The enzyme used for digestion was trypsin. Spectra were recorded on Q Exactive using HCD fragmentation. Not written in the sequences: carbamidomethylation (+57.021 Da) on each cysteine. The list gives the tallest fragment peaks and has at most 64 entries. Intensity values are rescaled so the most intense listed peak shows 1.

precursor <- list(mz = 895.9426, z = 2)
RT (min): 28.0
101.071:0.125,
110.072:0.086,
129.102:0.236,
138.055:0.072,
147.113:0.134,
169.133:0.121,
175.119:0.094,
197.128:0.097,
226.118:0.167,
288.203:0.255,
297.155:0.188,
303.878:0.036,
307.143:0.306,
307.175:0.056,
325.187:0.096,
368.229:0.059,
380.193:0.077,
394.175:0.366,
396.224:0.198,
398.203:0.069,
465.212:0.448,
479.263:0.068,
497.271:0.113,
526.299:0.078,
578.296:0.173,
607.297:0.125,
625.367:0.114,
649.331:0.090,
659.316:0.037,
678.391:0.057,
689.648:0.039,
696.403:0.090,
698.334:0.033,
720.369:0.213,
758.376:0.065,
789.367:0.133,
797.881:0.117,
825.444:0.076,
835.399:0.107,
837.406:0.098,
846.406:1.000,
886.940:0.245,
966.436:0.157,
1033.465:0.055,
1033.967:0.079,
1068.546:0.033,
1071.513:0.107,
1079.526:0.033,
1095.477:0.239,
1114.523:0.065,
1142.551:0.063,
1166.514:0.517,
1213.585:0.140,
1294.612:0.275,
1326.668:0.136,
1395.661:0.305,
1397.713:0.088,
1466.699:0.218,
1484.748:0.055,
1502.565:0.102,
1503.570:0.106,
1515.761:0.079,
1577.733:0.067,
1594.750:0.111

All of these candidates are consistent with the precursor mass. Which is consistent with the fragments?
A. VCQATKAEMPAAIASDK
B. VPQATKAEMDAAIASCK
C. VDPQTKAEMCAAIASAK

The answer is B.

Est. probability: 99%
Explained peaks:
mz,ion
101.071,imm. Q
129.102,y1-H2O
147.113,y1
169.133,a2
197.128,b2
226.118,internal PQ
297.155,internal PQA
307.143,y2
307.175,b3-H2O
325.187,b3
368.229,a4
394.175,y3
396.224,b4
398.203,internal PQAT
465.212,y4
479.263,b5-H2O
497.271,b5
526.299,internal PQATK
578.296,y5
607.297,b12 2+
625.367,b6
649.331,y6
678.391,b7-H2O
696.403,b7
698.334,y13 2+
720.369,y7
789.367,y15-NH3 2+
797.881,y15 2+
825.444,b8
835.399,y8
837.406,y16-H2O 2+
846.406,y16 2+
886.940,prec-H2O 2+
966.436,y9
1071.513,b10
1095.477,y10
1142.551,b11
1166.514,y11
1213.585,b12
1294.612,y12
1326.668,b13
1395.661,y13
1397.713,b14
1466.699,y14
1484.748,b15
1577.733,y15-NH3
1594.750,y15